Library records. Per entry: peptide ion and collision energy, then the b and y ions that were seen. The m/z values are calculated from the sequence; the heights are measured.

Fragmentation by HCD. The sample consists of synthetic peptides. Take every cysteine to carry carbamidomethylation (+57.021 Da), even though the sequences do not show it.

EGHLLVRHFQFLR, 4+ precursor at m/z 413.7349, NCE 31
    Mz 175.119 Int 44 y1
    Mz 187.071 Int 2 b2
    Mz 218.139 Int 2 y3²⁺
    Mz 288.203 Int 42 y2
    Mz 324.130 Int 6 b3
    Mz 355.703 Int 2 y5²⁺
    Mz 363.870 Int 21 b9³⁺
    Mz 368.214 Int 32 y8³⁺
    Mz 403.238 Int 2 b7²⁺
    Mz 405.908 Int 6 y9³⁺
    Mz 424.232 Int 4 y6²⁺
    Mz 435.271 Int 100 y3
    Mz 437.214 Int 2 b4
    Mz 443.603 Int 5 y10³⁺
    Mz 471.767 Int 4 b8²⁺
    Mz 489.289 Int 13 y11³⁺
    Mz 502.283 Int 6 y7²⁺
    Mz 508.297 Int 7 y12³⁺
    Mz 545.301 Int 8 b9²⁺
    Mz 551.817 Int 18 y8²⁺
    Mz 563.330 Int 28 y4
    Mz 608.359 Int 23 y9²⁺
    Mz 649.367 Int 1 b6
    Mz 664.901 Int 24 y10²⁺
    Mz 710.398 Int 7 y5
    Mz 805.468 Int 2 b7

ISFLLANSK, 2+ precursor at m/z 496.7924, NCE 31
    Mz 147.113 Int 3 y1
    Mz 201.123 Int 36 b2
    Mz 234.145 Int 10 y2
    Mz 266.658 Int 1 y5²⁺
    Mz 323.200 Int 1 y6²⁺
    Mz 348.188 Int 54 y3
    Mz 348.192 Int 54 b3
    Mz 396.734 Int 2 y7²⁺
    Mz 419.225 Int 56 y4
    Mz 461.276 Int 8 b4
    Mz 532.309 Int 100 y5
    Mz 645.393 Int 58 y6
    Mz 645.397 Int 58 b6
    Mz 792.461 Int 71 y7
    Mz 879.493 Int 79 y8

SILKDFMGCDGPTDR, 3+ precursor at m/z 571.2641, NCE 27
    Mz 175.119 Int 10 y1
    Mz 201.123 Int 36 b2
    Mz 244.627 Int 16 y4²⁺
    Mz 273.138 Int 6 y5²⁺
    Mz 290.146 Int 4 y2
    Mz 314.207 Int 5 b3
    Mz 330.651 Int 3 y6²⁺
    Mz 391.194 Int 9 y3
    Mz 410.666 Int 11 y7²⁺
    Mz 439.177 Int 4 y8²⁺
    Mz 446.733 Int 1 b8²⁺
    Mz 488.246 Int 41 y4
    Mz 504.697 Int 2 y9²⁺
    Mz 545.268 Int 83 y5
    Mz 557.329 Int 3 b5
    Mz 660.295 Int 72 y6
    Mz 661.299 Int 18 b12²⁺
    Mz 699.792 Int 22 y12²⁺
    Mz 704.398 Int 27 b6
    Mz 756.334 Int 100 y13²⁺
    Mz 820.325 Int 15 y7
    Mz 835.438 Int 16 b7
    Mz 877.347 Int 39 y8
    Mz 892.460 Int 15 b8
    Mz 1008.387 Int 5 y9
    Mz 1052.490 Int 1 b9
    Mz 1155.456 Int 2 y10
    Mz 1167.517 Int 4 b10
    Mz 1224.539 Int 1 b11
    Mz 1270.483 Int 8 y11

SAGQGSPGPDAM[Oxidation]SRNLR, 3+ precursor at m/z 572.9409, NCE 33
    Mz 159.076 Int 26 b2
    Mz 175.119 Int 8 y1
    Mz 216.098 Int 6 b3
    Mz 288.203 Int 1 y2
    Mz 344.156 Int 4 b4
    Mz 401.178 Int 1 b5
    Mz 402.246 Int 1 y3
    Mz 432.229 Int 17 y7²⁺
    Mz 488.210 Int 2 b6
    Mz 538.269 Int 10 y9²⁺
    Mz 566.780 Int 13 y10²⁺
    Mz 615.306 Int 100 y11²⁺
    Mz 658.822 Int 15 y12²⁺
    Mz 687.333 Int 70 y13²⁺
    Mz 751.362 Int 3 y14²⁺
    Mz 771.852 Int 3 b16²⁺
    Mz 779.873 Int 16 y15²⁺
    Mz 863.452 Int 1 y7

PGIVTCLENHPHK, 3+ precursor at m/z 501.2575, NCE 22
    Mz 147.113 Int 19 y1
    Mz 155.081 Int 44 b2
    Mz 259.645 Int 3 y4²⁺
    Mz 268.166 Int 33 b3
    Mz 284.172 Int 4 y2
    Mz 316.667 Int 13 y5²⁺
    Mz 367.234 Int 16 b4
    Mz 381.224 Int 30 y3
    Mz 437.730 Int 4 y7²⁺
    Mz 468.282 Int 5 b5
    Mz 517.745 Int 13 y8²⁺
    Mz 561.274 Int 26 b10²⁺
    Mz 568.269 Int 43 y9²⁺
    Mz 609.800 Int 3 b11²⁺
    Mz 617.803 Int 73 y10²⁺
    Mz 628.312 Int 10 b6
    Mz 632.326 Int 11 y5
    Mz 674.346 Int 38 y11²⁺
    Mz 678.330 Int 31 b12²⁺
    Mz 702.856 Int 100 y12²⁺
    Mz 741.396 Int 4 b7
    Mz 761.369 Int 10 y6
    Mz 870.439 Int 4 b8
    Mz 874.453 Int 4 y7
    Mz 984.482 Int 2 b9

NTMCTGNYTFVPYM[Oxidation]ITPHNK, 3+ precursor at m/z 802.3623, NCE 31
    Mz 147.113 Int 8 y1
    Mz 216.098 Int 36 b2
    Mz 261.156 Int 9 y2
    Mz 347.138 Int 4 b3
    Mz 398.215 Int 9 y3
    Mz 428.721 Int 3 y7²⁺
    Mz 495.267 Int 59 y4
    Mz 507.169 Int 3 b4
    Mz 558.779 Int 54 y9²⁺
    Mz 596.315 Int 11 y5
    Mz 608.313 Int 8 y10²⁺
    Mz 709.399 Int 10 y6
    Mz 856.435 Int 19 y7
    Mz 1019.498 Int 10 y8
    Mz 1043.392 Int 4 b9
    Mz 1116.551 Int 100 y9
    Mz 1215.619 Int 10 y10
    Mz 1362.688 Int 8 y11

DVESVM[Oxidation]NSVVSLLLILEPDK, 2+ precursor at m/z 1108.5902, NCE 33
    Mz 147.113 Int 29 y1
    Mz 215.103 Int 38 b2
    Mz 262.140 Int 9 y2
    Mz 344.145 Int 13 b3
    Mz 359.193 Int 100 y3
    Mz 431.177 Int 25 b4
    Mz 488.235 Int 31 y4
    Mz 601.319 Int 41 y5
    Mz 714.403 Int 33 y6
    Mz 770.453 Int 8 y14²⁺
    Mz 827.487 Int 28 y7
    Mz 940.571 Int 10 y8
    Mz 1140.688 Int 45 y10
    Mz 1239.756 Int 45 y11
    Mz 1338.824 Int 13 y12
    Mz 1425.856 Int 8 y13
    Mz 1539.899 Int 10 y14

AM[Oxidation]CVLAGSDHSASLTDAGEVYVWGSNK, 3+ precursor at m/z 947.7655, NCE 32
    Mz 147.113 Int 23 y1
    Mz 219.080 Int 32 b2
    Mz 261.156 Int 17 y2
    Mz 348.188 Int 11 y3
    Mz 379.110 Int 41 b3
    Mz 405.209 Int 51 y4
    Mz 478.179 Int 13 b4
    Mz 591.289 Int 100 y5
    Mz 690.357 Int 30 y6
    Mz 713.336 Int 9 y13²⁺
    Mz 853.420 Int 46 y7
    Mz 952.489 Int 22 y8
    Mz 1081.531 Int 11 y9
    Mz 1126.004 Int 11 b22²⁺
    Mz 1126.017 Int 11 y22²⁺
    Mz 1138.553 Int 45 y10
    Mz 1182.559 Int 27 y23²⁺
    Mz 1209.590 Int 26 y11
    Mz 1324.617 Int 18 y12
    Mz 1425.664 Int 19 y13
    Mz 1538.749 Int 10 y14

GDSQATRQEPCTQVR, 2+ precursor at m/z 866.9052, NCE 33
    Mz 173.056 Int 2 b2
    Mz 175.119 Int 15 y1
    Mz 274.187 Int 2 y2
    Mz 402.246 Int 1 y3
    Mz 487.220 Int 1 b9²⁺
    Mz 587.293 Int 2 y9²⁺
    Mz 716.332 Int 2 b7
    Mz 730.315 Int 2 b13²⁺
    Mz 760.377 Int 29 y6
    Mz 780.881 Int 100 y13²⁺
    Mz 844.391 Int 1 b8
    Mz 889.420 Int 6 y7
    Mz 973.433 Int 20 b9
    Mz 1017.478 Int 7 y8
    Mz 1230.517 Int 2 b11
    Mz 1459.623 Int 1 b13
    Mz 1558.691 Int 2 b14

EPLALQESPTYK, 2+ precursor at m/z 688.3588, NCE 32
    Mz 147.113 Int 14 y1
    Mz 227.103 Int 9 b2
    Mz 310.176 Int 22 y2
    Mz 340.187 Int 8 b3
    Mz 411.224 Int 21 y3
    Mz 426.709 Int 4 y7²⁺
    Mz 483.251 Int 9 y8²⁺
    Mz 508.277 Int 79 y4
    Mz 524.308 Int 6 b5
    Mz 575.311 Int 1 y10²⁺
    Mz 595.309 Int 64 y5
    Mz 623.838 Int 13 y11²⁺
    Mz 652.366 Int 2 b6
    Mz 724.351 Int 68 y6
    Mz 781.409 Int 2 b7
    Mz 852.410 Int 97 y7
    Mz 868.441 Int 1 b8
    Mz 965.494 Int 100 y8
    Mz 1036.531 Int 57 y9
    Mz 1149.615 Int 22 y10

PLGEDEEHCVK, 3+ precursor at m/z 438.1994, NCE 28
    Mz 147.113 Int 12 y1
    Mz 211.144 Int 13 b2
    Mz 246.181 Int 3 y2
    Mz 268.166 Int 2 b3
    Mz 272.139 Int 7 y4²⁺
    Mz 336.660 Int 4 y5²⁺
    Mz 397.208 Int 3 b4
    Mz 401.182 Int 7 y6²⁺
    Mz 406.212 Int 12 y3
    Mz 454.193 Int 2 b8²⁺
    Mz 458.695 Int 14 y7²⁺
    Mz 512.235 Int 8 b5
    Mz 523.216 Int 9 y8²⁺
    Mz 534.209 Int 7 b9²⁺
    Mz 543.271 Int 15 y4
    Mz 551.727 Int 100 y9²⁺
    Mz 583.743 Int 2 b10²⁺
    Mz 608.269 Int 62 y10²⁺
    Mz 641.278 Int 4 b6
    Mz 672.313 Int 7 y5
    Mz 770.320 Int 1 b7
    Mz 801.356 Int 5 y6
    Mz 916.383 Int 9 y7
    Mz 1045.426 Int 2 y8
    Mz 1102.447 Int 4 y9

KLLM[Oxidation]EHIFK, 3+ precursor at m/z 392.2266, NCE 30
    Mz 147.113 Int 100 y1
    Mz 242.186 Int 8 b2
    Mz 272.666 Int 15 y4²⁺
    Mz 294.181 Int 90 y2
    Mz 355.270 Int 7 b3
    Mz 384.707 Int 32 b6²⁺
    Mz 407.265 Int 40 y3
    Mz 410.705 Int 23 y6²⁺
    Mz 467.247 Int 69 y7²⁺
    Mz 523.789 Int 44 y8²⁺
    Mz 544.324 Int 66 y4
    Mz 673.367 Int 49 y5
    Mz 768.407 Int 35 b6
    Mz 820.402 Int 66 y6
    Mz 933.486 Int 20 y7

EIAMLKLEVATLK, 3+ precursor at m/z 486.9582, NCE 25
    Mz 147.113 Int 4 y1
    Mz 243.134 Int 6 b2
    Mz 260.197 Int 3 y2
    Mz 266.179 Int 3 y5²⁺
    Mz 314.171 Int 1 b3
    Mz 343.699 Int 1 b6²⁺
    Mz 361.245 Int 4 y3
    Mz 432.282 Int 12 y4
    Mz 451.289 Int 30 y8²⁺
    Mz 507.832 Int 60 y9²⁺
    Mz 531.350 Int 16 y5
    Mz 573.352 Int 43 y10²⁺
    Mz 608.870 Int 100 y11²⁺
    Mz 660.393 Int 12 y6
    Mz 665.412 Int 3 y12²⁺
    Mz 686.391 Int 3 b6
    Mz 773.477 Int 18 y7
    Mz 901.572 Int 3 y8
    Mz 1014.656 Int 1 y9